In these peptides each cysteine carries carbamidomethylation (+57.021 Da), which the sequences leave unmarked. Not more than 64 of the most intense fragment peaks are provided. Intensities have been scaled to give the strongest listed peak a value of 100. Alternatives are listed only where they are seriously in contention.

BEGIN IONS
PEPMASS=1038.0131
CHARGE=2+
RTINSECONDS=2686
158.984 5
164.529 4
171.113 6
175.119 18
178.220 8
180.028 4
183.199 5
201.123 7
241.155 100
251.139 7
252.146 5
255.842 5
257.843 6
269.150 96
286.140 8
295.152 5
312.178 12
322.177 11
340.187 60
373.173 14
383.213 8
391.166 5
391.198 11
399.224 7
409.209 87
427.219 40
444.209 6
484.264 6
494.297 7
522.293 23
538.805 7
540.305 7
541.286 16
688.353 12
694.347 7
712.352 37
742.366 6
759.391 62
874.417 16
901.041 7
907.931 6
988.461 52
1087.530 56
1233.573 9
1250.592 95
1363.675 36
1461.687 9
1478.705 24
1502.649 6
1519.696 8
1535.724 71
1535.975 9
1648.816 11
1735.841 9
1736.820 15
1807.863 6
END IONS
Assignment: (+26.02)-ELASLGDIYVNDAFGTAHR (prob. 90%)
Mods: an acetaldehyde adduct on the N-terminus
Bonds covered: 17 of 18
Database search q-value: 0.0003
Neutral mass: 2074.012 Da
Order not shown by the fragments: E1-L2
Fragment matches: {"175.119": "y1", "312.178": "y2", "383.213": "y3", "484.264": "y4", "541.286": "y5", "688.353": "y6", "759.391": "y7", "874.417": "y8", "988.461": "y9", "1087.530": "y10", "1250.592": "y11", "1363.675": "y12", "1478.705": "y13", "1535.724": "y14", "1648.816": "y15", "1735.841": "y16", "269.150": "b2", "340.187": "b3", "427.219": "b4", "540.305": "b5", "712.352": "b7", "295.152": "y2-NH3", "742.366": "y7-NH3", "1233.573": "y11-NH3", "1461.687": "y13-NH3", "251.139": "b2-H2O", "322.177": "b3-H2O", "409.209": "b4-H2O", "522.293": "b5-H2O", "694.347": "b7-H2O", "241.155": "a2", "399.224": "a4", "171.113": "internal LG", "201.123": "internal SL", "286.140": "internal LGD", "373.173": "internal SLGD"}

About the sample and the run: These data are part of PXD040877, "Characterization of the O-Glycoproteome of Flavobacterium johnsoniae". The sample analysed here came from Flavobacterium johnsoniae UW101. Sample conditions: strain: UW101; extract: SDS-PAGE gel bands, trypsin digest. Cleaved with trypsin. Acquisition was done on Orbitrap Fusion Lumos.